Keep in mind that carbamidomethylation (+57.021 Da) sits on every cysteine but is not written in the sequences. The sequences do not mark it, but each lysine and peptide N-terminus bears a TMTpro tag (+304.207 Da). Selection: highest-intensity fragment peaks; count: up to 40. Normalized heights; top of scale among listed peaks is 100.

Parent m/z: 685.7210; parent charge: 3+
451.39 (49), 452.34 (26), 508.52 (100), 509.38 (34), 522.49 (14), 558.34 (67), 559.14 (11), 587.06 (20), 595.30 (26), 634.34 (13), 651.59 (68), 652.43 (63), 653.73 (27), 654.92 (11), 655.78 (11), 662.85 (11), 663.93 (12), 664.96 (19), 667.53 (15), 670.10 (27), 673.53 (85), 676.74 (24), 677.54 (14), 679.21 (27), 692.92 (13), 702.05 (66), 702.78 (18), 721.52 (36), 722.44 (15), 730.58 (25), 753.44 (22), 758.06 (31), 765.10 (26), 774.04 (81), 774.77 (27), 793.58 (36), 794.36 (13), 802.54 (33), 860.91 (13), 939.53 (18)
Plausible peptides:
1) HQSFVLVGETGSGK as its M+1 isotope (90%)
Modified residues: only the fixed ones
Monoisotopic mass: 2053.1453 Da
Share of listed intensity explained: 63%
Backbone bonds with an ion: 7 of 13
Protein: ATP-dependent RNA helicase DHX15 (DHX15, O43143)
Observed mass: 2054.141 Da (M+1 peak)
Order not shown by the fragments: H1-V7
Peak annotations: {"508.52": "y(2)", "774.04": "b(12)++", "651.59": "b(9)++", "558.34": "b(7)++", "702.05": "b(10)++", "652.43": "y(4)", "451.39": "y(1)", "721.52": "b(11)-H2O++", "793.58": "b(13)-H2O++", "509.38": "y(2) 13C", "802.54": "b(13)++", "595.30": "y(3)", "765.10": "b(12)-H2O++", "730.58": "b(11)++", "753.44": "y(5)", "587.06": "b(8)++", "939.53": "y(7)", "692.92": "b(10)-H2O++"}

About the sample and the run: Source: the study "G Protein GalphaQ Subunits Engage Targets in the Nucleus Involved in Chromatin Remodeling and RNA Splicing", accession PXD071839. The biological material was derived from Homo sapiens. Biotin labeling (500 µM, 1 h), streptavidin pulldown, on-bead trypsin digestion, TMT10plex labeling, high-pH reversed-phase fractionation into 8 fractions; nano-LC C18 on Orbitrap Fusion with multinotch SPS-MS3; Proteome Discoverer 2.4. The sample was digested using trypsin. Fragmentation was carried out by CID, with Orbitrap Fusion as the instrument. MS2 resolution: low (0.5 m/z tolerance).